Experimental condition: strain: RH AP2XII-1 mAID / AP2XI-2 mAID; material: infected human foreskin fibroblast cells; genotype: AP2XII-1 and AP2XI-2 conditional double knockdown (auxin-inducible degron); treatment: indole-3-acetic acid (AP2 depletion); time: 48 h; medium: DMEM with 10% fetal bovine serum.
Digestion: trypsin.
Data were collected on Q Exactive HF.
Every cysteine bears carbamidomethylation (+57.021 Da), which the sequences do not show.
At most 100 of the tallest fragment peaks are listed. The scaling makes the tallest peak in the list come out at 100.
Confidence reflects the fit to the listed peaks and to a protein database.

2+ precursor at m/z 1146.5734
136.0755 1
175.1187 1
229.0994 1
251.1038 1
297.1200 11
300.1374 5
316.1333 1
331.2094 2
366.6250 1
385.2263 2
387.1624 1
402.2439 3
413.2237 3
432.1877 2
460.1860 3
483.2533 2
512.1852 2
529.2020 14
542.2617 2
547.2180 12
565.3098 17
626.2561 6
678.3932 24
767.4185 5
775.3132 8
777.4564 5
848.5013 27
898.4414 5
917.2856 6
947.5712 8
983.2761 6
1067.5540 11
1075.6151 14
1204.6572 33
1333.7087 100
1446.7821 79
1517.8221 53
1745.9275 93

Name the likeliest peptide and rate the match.
  [-17.0265]-QGQYSPMAIEEQVAVIYAGVR | 99%

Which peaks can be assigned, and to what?
y12 = 1333.7087 | y16 = 1745.9275 | y13 = 1446.7821 | y14 = 1517.8221 | y11 = 1204.6572 | y8 = 848.5013 | y6 = 678.3932 | y5 = 565.3098 | y10 = 1075.6151 | b5-H2O = 529.2020 | b5 = 547.2180 | b3 = 297.1200 | y9 = 947.5712 | b7 = 775.3132 | b6-H2O = 626.2561 | internal PMA = 300.1374 | y7 = 777.4564 | b4 = 460.1860 | internal PMAI = 413.2237 | y4 = 402.2439 | a4 = 432.1877 | y3 = 331.2094 | internal PMAIE = 542.2617 | y4-NH3 = 385.2263 | y1 = 175.1187 | internal PM = 229.0994 | internal SPM = 316.1333 | internal YS = 251.1038 | imm. Y = 136.0755

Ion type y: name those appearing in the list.
y1, y3, y4, y5, y6, y7, y8, y9, y10, y11, y12, y13, y14 and y16.

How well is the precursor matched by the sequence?
Error +2.9 ppm vs. calculated m/z 1146.5701.